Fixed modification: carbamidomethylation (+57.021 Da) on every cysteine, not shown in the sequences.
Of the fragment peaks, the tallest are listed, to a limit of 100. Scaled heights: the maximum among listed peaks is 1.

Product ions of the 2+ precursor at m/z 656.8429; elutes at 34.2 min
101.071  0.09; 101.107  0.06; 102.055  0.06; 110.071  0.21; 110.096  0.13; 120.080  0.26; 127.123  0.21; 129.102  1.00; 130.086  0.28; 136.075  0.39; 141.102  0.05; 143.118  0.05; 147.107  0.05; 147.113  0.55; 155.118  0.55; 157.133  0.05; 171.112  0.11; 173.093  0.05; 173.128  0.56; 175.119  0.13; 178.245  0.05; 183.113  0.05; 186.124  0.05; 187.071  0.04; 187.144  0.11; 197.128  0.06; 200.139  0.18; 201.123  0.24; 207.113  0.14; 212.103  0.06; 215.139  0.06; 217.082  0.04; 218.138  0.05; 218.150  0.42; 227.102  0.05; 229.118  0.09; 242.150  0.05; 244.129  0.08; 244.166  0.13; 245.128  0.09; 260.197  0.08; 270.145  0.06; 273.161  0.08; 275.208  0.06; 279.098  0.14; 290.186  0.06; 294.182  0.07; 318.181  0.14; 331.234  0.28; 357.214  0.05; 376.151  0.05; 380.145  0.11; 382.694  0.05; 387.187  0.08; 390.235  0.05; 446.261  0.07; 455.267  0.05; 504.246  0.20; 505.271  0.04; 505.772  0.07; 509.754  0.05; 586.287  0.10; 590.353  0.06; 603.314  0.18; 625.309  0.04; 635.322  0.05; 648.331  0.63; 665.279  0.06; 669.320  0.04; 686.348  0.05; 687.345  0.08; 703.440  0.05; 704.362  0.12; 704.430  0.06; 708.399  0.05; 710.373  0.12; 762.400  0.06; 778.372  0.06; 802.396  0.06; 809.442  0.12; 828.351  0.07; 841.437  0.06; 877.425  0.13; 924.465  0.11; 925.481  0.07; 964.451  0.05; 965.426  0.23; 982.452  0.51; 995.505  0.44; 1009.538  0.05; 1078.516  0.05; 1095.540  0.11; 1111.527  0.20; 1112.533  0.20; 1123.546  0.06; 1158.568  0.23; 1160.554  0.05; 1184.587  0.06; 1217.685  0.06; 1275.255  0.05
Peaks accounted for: y1 +K at 147.113; y2 +A at 218.150; y3 +I at 331.234; y4 +D at 446.261; y6 +TY at 710.373; y7 +V at 809.442; y8 +D at 924.465; y9 +A at 995.505; y10 +Y at 1158.568; b1 +[+26.0157]-K at 155.118; b2 +Y at 318.181; b4 +AD at 504.246; b5 +V at 603.314; b6 +T at 704.362; b8 +YD at 982.452; b9 +I at 1095.540; y1-H2O at 129.102; y1-NH3 at 130.086; y2-H2O at 200.139; y2-NH3 at 201.123; b5-NH3 at 586.287; b6-H2O at 686.348; b8-NH3 at 965.426; b9-NH3 at 1078.516; a1 at 127.123; a2 at 290.186; precursor-NH3++ at 648.331; internal AD at 187.071; internal DI at 229.118; internal YD at 279.098; internal TYD at 380.145; internal ADVT at 387.187; immonium K at 101.107; immonium Y at 136.075
Proposed sequence: [+26.0157]-KYADVTYDIAK (0.90)
Error: +0.1 ppm | Intensity explained: 60% | Bonds covered: 10 of 10 | Source protein: Phosphoribosylformylglycinamidine synthase (purL, A0A2G8IAN7) | Location: 574-584 | Protein's organism: Prevotella intermedia | Neutral mass: 1311.671 Da | Order taken from the database: none

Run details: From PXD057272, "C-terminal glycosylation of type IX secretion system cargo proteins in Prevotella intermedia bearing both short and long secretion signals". The sample material stems from Prevotella intermedia ATCC 25611 = DSM 20706. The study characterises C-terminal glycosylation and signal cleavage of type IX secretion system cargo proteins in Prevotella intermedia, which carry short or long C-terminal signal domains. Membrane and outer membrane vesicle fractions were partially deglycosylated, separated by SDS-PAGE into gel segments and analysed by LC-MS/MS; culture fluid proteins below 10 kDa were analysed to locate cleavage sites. The sample: strain: ATCC 25611; medium: brain-heart infusion and tryptic soy broth with hemin, vitamin K and cysteine; time: 24 h growth. Protease: trypsin. Instrument: Orbitrap Fusion Lumos.